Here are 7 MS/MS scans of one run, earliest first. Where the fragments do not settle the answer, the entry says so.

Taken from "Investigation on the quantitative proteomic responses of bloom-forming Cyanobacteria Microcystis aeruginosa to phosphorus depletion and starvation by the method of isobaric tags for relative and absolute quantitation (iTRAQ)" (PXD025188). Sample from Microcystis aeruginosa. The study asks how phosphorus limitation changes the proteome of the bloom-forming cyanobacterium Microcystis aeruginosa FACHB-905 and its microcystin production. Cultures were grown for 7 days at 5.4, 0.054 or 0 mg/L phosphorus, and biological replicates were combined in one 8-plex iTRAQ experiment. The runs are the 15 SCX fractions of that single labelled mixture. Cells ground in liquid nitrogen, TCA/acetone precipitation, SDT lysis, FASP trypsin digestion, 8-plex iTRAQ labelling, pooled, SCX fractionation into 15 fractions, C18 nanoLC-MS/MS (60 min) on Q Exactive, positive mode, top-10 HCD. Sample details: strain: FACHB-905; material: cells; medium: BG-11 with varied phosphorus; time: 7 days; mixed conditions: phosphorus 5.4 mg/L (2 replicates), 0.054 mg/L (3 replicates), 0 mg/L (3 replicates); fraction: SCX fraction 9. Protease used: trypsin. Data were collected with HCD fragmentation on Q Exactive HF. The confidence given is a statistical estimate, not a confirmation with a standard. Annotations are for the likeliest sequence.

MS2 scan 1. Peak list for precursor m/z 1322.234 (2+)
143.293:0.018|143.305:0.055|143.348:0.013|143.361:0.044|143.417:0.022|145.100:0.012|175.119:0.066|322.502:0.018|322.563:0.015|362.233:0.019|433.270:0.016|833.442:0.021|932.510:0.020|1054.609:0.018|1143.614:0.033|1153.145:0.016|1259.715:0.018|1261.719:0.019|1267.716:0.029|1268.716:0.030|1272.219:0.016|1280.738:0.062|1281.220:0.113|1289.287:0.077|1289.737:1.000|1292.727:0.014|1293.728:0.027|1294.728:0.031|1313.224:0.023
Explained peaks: y1 (175.119); b1 (362.233); b2 (433.270); b7 (833.442); b8 (932.510); y12 (1054.609); y15 (1293.728); y15 M+1 (1294.728)
Plausible peptides:
#1 [+304.2054]-GASGGAQVIM[+15.9949]RPAAPGTGVIAGGAVR as its M+2 isotope (fairly confident, 90%)
Modified residues: an iTRAQ 8-plex tag on the N-terminus and oxidation on M10; Backbone bonds with an ion: 7 of 25; Precursor neutral mass: 2642.453 Da (M+2 peak)

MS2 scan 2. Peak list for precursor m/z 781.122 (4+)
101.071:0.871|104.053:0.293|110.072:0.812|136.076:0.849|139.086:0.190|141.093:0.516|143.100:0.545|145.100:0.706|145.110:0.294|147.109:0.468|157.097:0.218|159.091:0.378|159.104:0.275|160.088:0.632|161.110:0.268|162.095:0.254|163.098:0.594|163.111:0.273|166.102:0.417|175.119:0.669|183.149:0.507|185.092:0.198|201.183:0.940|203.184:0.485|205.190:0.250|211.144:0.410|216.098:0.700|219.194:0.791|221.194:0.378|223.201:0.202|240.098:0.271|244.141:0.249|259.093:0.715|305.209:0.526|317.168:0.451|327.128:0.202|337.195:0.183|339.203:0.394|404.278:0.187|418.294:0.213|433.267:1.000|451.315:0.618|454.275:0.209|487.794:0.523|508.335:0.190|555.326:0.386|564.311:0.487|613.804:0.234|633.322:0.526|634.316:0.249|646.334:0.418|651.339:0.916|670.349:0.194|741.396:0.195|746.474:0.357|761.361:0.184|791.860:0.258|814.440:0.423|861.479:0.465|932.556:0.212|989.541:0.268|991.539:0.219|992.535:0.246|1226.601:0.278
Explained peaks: imm Q (101.071); imm M (104.053); imm H (110.072); y1 (175.119); int PLQ (339.203); b1 (433.267); b2 (564.311); y11 2+ (634.316); y5 (646.334); b3 (651.339); y6 (761.361); b5 (861.479); b6 (989.541)
Plausible peptides:
#1 [+304.2054]-QMSPLQQSQVM[+15.9949]C[+57.0215]DLANHADTPIC[+57.0215]R as its M+1 isotope (leaning, 80%)
#2 [+304.2054]-QMSPLQQSQVM[+15.9949]C[+57.0215]DLAN[+0.9840]HADTPIC[+57.0215]R (doubtful, 5%)
Precursor neutral mass: 3120.459 Da (M+1 peak)

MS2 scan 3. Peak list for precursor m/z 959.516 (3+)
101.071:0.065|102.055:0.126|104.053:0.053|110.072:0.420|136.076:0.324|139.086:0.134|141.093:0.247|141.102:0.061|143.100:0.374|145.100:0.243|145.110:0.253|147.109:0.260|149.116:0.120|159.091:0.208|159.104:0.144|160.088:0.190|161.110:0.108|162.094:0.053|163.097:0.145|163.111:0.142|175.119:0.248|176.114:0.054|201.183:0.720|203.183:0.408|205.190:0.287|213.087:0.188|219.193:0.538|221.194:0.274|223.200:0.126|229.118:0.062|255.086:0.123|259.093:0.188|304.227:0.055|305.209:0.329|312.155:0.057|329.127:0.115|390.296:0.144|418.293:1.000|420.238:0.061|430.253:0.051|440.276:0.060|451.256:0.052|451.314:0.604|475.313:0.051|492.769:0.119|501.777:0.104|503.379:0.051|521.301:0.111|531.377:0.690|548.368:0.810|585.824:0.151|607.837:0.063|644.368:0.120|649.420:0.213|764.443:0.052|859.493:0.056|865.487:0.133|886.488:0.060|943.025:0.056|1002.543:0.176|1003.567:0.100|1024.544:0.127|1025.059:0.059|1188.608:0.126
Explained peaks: imm E (102.055); imm M (104.053); imm H (110.072); whole tag (305.209); int PAC[+57.0215] (329.127); a1 (390.296); b1 (418.293); y1 (451.314); y6-H2O 2+ (492.769); y6 2+ (501.777); a2 (503.379); b2 (531.377); y2 (548.368); y3 (649.420); y4 (764.443); b5 (859.493); y5 (865.487); y6 (1002.543)
Plausible peptides:
#1 [+304.2054]-LLPAC[+57.0215]VTEVAEGMVVHTDTPK[+304.2054] as its M+1 isotope (fairly confident, 90%)
Modified residues: an iTRAQ 8-plex tag on the N-terminus, carbamidomethylation on C5 and an iTRAQ 8-plex tag on K21; Backbone bonds with an ion: 9 of 20; Precursor neutral mass: 2875.526 Da (M+1 peak)

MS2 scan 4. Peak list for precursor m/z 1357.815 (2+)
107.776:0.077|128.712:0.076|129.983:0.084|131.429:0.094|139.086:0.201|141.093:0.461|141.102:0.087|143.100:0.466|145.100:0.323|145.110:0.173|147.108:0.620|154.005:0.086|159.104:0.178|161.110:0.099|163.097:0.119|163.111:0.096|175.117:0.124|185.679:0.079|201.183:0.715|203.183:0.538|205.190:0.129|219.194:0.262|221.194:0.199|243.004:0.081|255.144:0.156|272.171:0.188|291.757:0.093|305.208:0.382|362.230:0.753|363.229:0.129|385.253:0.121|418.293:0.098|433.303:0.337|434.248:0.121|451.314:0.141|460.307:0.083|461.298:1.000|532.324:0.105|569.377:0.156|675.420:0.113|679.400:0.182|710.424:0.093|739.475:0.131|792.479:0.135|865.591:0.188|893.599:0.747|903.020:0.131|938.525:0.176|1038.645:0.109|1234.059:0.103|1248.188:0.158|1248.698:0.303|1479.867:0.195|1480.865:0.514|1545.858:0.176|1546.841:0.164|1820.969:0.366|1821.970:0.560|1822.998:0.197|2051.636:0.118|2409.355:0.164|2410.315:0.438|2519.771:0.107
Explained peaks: y1 (175.117); y2-NH3 (255.144); y2 (272.171); whole tag (305.208); b1 (362.230); y3 (385.253); a2 (433.303); b2 (461.298); y5 (569.377); y7 (739.475); a3 (865.591); b3 (893.599); b11 2+ (903.020); b12 2+ (938.525); y14 (1479.867); y14 M+1 (1480.865); y17 (1820.969); y17 M+1 (1821.970)
Plausible peptides:
#1 [+304.2054]-GVK[+304.2054]PEDVTLEQAVGLLALPR as its M+1 isotope (confident, 98%)
Modified residues: an iTRAQ 8-plex tag on the N-terminus and an iTRAQ 8-plex tag on K3; Backbone bonds with an ion: 11 of 19; Precursor neutral mass: 2713.615 Da (M+1 peak)

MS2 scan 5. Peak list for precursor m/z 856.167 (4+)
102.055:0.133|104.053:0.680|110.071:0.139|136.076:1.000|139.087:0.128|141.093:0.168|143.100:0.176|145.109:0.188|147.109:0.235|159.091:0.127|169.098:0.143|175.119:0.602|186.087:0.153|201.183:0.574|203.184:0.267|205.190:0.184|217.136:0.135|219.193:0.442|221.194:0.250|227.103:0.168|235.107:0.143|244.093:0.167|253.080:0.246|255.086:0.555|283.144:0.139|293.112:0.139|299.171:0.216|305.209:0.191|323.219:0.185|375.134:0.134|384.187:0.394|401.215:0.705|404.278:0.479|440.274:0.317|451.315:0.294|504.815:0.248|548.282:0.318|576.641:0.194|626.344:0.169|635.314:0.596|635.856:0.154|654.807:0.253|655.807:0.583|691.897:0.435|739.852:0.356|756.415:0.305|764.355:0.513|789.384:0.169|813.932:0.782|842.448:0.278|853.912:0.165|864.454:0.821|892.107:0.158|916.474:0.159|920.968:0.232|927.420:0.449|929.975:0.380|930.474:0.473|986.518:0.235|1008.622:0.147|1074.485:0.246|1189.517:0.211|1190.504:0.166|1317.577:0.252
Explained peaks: imm E (102.055); imm M (104.053); imm Y (136.076); y1 (175.119); int PE (227.103); int SF (235.107); int GAD (244.093); int YE (293.112); whole tag (305.209); int MGAD (375.134); y3-NH3 (384.187); y3 (401.215); b1 (404.278); b4 2+ (504.815); y4 (548.282); b6-H2O 2+ (626.344); y5 (635.314); b7 2+ (691.897); b8 2+ (756.415); y6 (764.355); b9 2+ (813.932); b10 2+ (864.454); b11-H2O 2+ (920.968); y7 (927.420); b11 2+ (929.975); b11 2+ M+1 (930.474); b12 2+ (986.518); b4 (1008.622); y8 (1074.485); y9 (1189.517); y11 (1317.577)
Plausible peptides:
#1 [+304.2054]-VGK[+304.2054]DC[+57.0215]TIEDTMLMGADFYESFPER as its M+2 isotope (confident, 99%)
Modified residues: an iTRAQ 8-plex tag on the N-terminus, an iTRAQ 8-plex tag on K3 and carbamidomethylation on C5; Backbone bonds with an ion: 17 of 23; Precursor neutral mass: 3420.639 Da (M+2 peak)

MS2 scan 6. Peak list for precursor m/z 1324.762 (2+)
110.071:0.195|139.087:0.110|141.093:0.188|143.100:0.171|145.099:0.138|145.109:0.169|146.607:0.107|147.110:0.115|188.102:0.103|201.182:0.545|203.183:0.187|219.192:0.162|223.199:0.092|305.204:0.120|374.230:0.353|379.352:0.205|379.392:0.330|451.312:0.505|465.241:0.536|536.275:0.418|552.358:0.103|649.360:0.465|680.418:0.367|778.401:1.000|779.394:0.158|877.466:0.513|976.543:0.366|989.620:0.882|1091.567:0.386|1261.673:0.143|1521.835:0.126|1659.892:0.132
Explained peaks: imm H (110.071); y1 (451.312); b1 (465.241); b2 (536.275); y2 (552.358); b3 (649.360); y4 (680.418); b4 (778.401); b5 (877.466); b6 (976.543); y7 (989.620); b7 (1091.567); b9 (1261.673); b11 (1521.835)
Plausible peptides:
#1 [+304.2054]-C[+57.0215]ALEVVDGLFLHPLVGATK[+304.2054] as its M+1 isotope (confident, 99%)
Modified residues: an iTRAQ 8-plex tag on the N-terminus, carbamidomethylation on C1 and an iTRAQ 8-plex tag on K19; Backbone bonds with an ion: 13 of 18; Precursor neutral mass: 2647.509 Da (M+1 peak)

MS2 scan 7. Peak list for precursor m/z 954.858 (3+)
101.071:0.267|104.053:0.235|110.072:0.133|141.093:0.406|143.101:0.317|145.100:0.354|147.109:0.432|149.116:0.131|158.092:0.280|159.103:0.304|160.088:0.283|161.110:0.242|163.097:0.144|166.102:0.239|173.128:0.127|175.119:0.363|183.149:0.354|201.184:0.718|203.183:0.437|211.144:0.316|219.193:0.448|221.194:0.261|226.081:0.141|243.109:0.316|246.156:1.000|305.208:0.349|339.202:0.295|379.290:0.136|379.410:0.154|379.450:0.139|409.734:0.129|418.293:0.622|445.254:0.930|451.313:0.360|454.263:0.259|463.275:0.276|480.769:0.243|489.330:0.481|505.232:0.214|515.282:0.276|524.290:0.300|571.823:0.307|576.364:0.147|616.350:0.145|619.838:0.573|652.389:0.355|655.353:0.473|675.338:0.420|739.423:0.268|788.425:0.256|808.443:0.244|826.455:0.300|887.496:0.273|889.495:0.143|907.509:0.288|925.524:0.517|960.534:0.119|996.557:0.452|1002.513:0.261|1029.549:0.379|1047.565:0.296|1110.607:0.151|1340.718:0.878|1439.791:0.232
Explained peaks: imm Q (101.071); y1-NH3 (158.092); y1 (175.119); y2 (246.156); whole tag (305.208); int PLQ (339.202); b1 (418.293); b2 (489.330); y5 (505.232); b3 (652.389); y7 (675.338); b4 (739.423); y8 (788.425); b5-H2O (808.443); b5 (826.455); y9 (887.496); b6-H2O (907.509); b6 (925.524); b7 (996.557); y10 (1002.513); b8 (1110.607); y13 (1340.718); y14 (1439.791)
Plausible peptides:
#1 [+304.2054]-LAYSSVANQAIVPLQDVLGLGSDAR as its M+1 isotope (confident, 99%)
Modified residues: an iTRAQ 8-plex tag on the N-terminus; Backbone bonds with an ion: 17 of 24; Precursor neutral mass: 2861.552 Da (M+1 peak)